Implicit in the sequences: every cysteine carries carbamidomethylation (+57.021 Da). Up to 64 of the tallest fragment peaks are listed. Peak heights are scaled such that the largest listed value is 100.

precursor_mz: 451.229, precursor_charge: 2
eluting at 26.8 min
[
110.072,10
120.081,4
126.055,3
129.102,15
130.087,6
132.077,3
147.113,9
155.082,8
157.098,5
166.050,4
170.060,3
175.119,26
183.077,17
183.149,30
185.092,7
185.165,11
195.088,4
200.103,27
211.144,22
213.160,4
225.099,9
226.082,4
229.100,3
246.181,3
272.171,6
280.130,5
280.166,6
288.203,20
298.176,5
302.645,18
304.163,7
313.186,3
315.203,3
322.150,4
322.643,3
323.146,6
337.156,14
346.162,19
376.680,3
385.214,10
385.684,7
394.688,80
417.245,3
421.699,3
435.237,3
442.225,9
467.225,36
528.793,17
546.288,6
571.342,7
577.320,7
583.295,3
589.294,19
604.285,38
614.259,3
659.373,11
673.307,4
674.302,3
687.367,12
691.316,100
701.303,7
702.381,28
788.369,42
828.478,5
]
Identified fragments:
175.119 → y1 +R
304.163 → y2 +E
467.225 → y3 +Y
604.285 → y4 +H
302.645 → y4²⁺
691.316 → y5 +S
346.162 → y5²⁺
788.369 → y6 +P
394.688 → y6²⁺
211.144 → b2 +LP
298.176 → b3 +S
435.237 → b4 +H
673.307 → y5-H2O
337.156 → y5-H2O²⁺
385.684 → y6-H2O²⁺
280.166 → b3-H2O
183.149 → a2
442.225 → prec-H2O²⁺
157.098 → internal-PS-CO
185.092 → internal-PS
225.099 → internal-SH
322.150 → internal-PSH
614.259 → internal-PSHYE
110.072 → immonium H
Proposed sequence: LPSHYER (prob. 0.99)
Modifications: none
Calculated monoisotopic mass: 900.4454 Da
Explained intensity: 61%
Bond coverage: 6 of 6
Protein's organism: Homo sapiens
Observed mass: 900.443 Da
Residues the ladder does not order: none

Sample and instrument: Species: Homo sapiens. The data were collected using HCD fragmentation.